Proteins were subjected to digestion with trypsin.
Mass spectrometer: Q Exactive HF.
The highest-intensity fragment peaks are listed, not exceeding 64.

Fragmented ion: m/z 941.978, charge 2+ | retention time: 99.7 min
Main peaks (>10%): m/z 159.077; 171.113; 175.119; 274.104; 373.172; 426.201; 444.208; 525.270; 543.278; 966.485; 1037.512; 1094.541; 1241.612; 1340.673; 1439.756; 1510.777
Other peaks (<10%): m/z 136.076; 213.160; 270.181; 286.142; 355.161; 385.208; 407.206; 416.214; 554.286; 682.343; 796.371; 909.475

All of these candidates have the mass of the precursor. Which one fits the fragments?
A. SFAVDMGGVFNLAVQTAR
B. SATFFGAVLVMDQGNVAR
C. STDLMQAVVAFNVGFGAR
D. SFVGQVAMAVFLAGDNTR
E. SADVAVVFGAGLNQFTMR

E fits best. The b and y ions that match come to 1 for A, 2 for B, 1 for C, 1 for D and 18 for E.

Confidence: 0.99
Assigned peaks: b2 (159.077), VA internal (171.113), y1 (175.119), VAV internal (270.181), b3 (274.104), ADV internal (286.142), b4-H2O (355.161), b4 (373.172), DVAV internal (385.208), y3 (407.206), a5 (416.214), b5-H2O (426.201), b5 (444.208), b6-H2O (525.270), b6 (543.278), y4 (554.286), y5 (682.343), y6 (796.371), y7 (909.475), y8 (966.485), y9 (1037.512), y10 (1094.541), y11 (1241.612), y12 (1340.673), y13 (1439.756), y14 (1510.777)